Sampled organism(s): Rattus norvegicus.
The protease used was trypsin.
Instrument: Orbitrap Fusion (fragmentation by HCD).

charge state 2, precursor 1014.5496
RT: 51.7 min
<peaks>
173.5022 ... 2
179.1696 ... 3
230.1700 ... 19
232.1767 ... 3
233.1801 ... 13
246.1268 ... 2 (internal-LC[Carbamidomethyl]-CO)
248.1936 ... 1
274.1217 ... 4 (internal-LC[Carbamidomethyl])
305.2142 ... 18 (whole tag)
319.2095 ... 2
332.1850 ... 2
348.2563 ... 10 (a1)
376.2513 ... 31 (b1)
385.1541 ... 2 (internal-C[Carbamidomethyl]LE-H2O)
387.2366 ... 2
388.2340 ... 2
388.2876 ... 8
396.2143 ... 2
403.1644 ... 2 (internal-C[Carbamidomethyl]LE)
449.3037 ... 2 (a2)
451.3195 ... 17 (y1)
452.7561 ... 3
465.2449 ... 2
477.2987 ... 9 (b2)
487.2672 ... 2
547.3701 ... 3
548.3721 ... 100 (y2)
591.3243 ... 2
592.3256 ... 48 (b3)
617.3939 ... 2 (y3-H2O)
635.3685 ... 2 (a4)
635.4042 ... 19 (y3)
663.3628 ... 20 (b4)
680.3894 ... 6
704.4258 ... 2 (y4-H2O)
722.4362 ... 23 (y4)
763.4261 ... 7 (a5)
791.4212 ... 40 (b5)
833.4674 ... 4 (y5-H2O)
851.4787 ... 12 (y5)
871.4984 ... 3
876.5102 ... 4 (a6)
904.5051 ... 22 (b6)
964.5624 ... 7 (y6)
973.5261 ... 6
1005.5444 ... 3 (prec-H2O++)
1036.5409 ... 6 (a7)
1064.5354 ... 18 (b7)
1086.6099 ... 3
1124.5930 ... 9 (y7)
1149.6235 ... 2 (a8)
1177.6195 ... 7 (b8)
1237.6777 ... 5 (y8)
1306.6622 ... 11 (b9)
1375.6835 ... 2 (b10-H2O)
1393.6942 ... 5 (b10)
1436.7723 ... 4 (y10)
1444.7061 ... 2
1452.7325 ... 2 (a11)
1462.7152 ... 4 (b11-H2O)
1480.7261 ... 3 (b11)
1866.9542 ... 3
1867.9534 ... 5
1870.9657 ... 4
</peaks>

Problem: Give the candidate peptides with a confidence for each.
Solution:
  [TMTpro]-ATDAQLC[Carbamidomethyl]LESSPK[TMTpro] | 99%